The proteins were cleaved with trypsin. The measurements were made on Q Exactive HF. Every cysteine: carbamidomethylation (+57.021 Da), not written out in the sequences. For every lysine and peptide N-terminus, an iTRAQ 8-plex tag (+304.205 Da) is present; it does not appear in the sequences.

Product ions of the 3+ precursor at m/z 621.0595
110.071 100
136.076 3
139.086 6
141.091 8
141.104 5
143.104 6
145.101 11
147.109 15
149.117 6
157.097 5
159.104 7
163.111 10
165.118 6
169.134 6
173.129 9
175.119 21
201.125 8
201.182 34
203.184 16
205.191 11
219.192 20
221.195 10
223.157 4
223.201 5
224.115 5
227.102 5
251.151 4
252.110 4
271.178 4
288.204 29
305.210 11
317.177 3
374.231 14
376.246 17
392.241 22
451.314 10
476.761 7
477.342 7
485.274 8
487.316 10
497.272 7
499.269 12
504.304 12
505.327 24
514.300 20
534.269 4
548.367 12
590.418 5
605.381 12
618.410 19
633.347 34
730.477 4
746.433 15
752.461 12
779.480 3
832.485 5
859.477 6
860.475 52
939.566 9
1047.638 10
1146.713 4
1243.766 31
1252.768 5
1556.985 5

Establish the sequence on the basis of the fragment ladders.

At charge 3+, a precursor m/z of 621.0595 gives a neutral mass of 1860.157 Da.

Reading the y ions from the C-terminus, with water plus a proton (19.018) as the start:
y1 175.119: +156.101 = R
y2 288.204: +113.085 = L/I
y4 514.300: +226.096 = possibly E + P (order not shown)
y6 1047.638: +533.338 = possibly K(+304.21) + T (order not shown)
y7 1146.713: +99.075 = V
y8 1243.766: +97.053 = P
Remaining mass between the last y ion and MH+: 617.40 = a gap, left open

With a proton (1.007) as the starting point, the b ladder from the N-terminus reads:
b1 392.241: +391.234 = S with the terminal +304.21
b2 505.327: +113.086 = L/I
b3 618.410: +113.083 = L/I

Putting the steps together: SLLPV[533.338][226.096]LR. This is not a full sequence. Any L could be I.

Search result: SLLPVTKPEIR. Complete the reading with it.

533.338 Da is TK(+304.21), whose residues add up to 533.348.
226.096 Da is PE, whose residues add up to 226.095.
Its calculated mass is 1860.166 Da, and the precursor gives 1860.157.

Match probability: 0.99
Peaks accounted for: 175.119 = y1 | 288.204 = y2 | 514.300 = y4 | 1047.638 = y6 | 1146.713 = y7 | 1243.766 = y8 | 392.241 = b1 | 505.327 = b2 | 618.410 = b3 | 271.178 = y2-NH3 | 497.272 = y4-NH3 | 487.316 = b2-H2O | 477.342 = a2 | 590.418 = a3 | 730.477 = PVTK internal | 305.210 = intact tag
Probably co-isolated: AQEINHLFGPK, 3+, precursor 621.36. Ions: 451.314 = y1 | 504.304 = b2 | 548.367 = y2 | 633.347 = b3 | 746.433 = b4 | 752.461 = y4 | 860.475 = b5